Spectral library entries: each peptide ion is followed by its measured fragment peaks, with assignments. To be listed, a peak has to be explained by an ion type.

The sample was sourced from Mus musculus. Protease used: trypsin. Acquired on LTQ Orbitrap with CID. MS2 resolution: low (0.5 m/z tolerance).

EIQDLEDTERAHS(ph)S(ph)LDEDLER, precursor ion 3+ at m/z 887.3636
417.22	24	y3
532.36	14	y4
745.28	11	y12-H3PO4++
776.21	17	y6
854.75	100	p-H3PO4+++
858.94	11	y13++
909.41	19	y14++
1031.45	15	y16++
1088.14	34	y17++
1113.70	40	b18-H2O++
1122.64	19	b18++
1145.62	31	y18++
Confidence in the match: very likely, 95%